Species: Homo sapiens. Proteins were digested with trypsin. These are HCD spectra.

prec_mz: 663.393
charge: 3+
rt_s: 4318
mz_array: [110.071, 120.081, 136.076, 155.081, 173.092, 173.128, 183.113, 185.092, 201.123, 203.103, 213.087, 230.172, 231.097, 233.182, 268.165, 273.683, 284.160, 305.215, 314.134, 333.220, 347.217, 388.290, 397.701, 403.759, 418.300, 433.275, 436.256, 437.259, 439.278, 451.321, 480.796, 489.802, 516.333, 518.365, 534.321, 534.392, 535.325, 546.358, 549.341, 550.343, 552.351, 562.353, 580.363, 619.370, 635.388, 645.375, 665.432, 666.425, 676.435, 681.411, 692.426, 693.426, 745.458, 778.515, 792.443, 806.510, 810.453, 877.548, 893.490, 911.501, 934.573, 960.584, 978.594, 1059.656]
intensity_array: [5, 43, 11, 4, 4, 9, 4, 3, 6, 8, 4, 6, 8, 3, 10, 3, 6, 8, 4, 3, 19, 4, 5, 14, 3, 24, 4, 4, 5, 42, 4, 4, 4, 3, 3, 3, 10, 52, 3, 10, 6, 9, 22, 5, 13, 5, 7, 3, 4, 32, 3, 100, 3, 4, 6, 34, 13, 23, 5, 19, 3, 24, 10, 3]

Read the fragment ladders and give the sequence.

The precursor's neutral mass is 1987.157 Da, given m/z 663.393 and charge 3+.

Stepping through the y ions from the C-terminus, beginning from water plus a proton (19.018):
y1 451.321: +432.303 = K(+304.21)
y2 580.363: +129.042 = E
y3 681.411: +101.048 = T
y4 810.453: +129.042 = E
y5 911.501: +101.048 = T
Between the last y ion and the whole peptide (MH+): 1076.66 = an open gap

For the b series, read from the N-terminus and start from a proton (1.007):
b1 433.275: +432.268 = Q with the terminal +304.21
b2 546.358: +113.083 = L/I
b3 693.426: +147.068 = F
b4 806.510: +113.084 = L/I
b5 877.548: +71.038 = A
b6 978.594: +101.046 = T

b 978.594 plus y 911.501 differs from the neutral mass plus two protons by 99.08 = V

With a calculated mass of 1987.149 Da, [TMTpro]-QLFIATVTETEK[TMTpro] is the matched peptide. The ladders do not distinguish L from I.

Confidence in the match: 99%
Labelled peaks:
ion	m/z
F immonium	120.081
AT-H2O internal	155.081
AT internal	173.092
TV-CO internal	173.128
TV-H2O internal	183.113
TV internal	201.123
TE-CO internal	203.103
TE-H2O internal	213.087
TE internal	231.097
cleaved tag	305.215
b1+	433.275
y1+	451.321
a2+	518.365
b2+	546.358
y2-H2O+	562.353
y2+	580.363
a3+	665.432
y3+	681.411
b3+	693.426
a4+	778.515
y4-H2O+	792.443
b4+	806.510
y4+	810.453
b5+	877.548
y5-H2O+	893.490
y5+	911.501
b6-H2O+	960.584
b6+	978.594
b7-H2O+	1059.656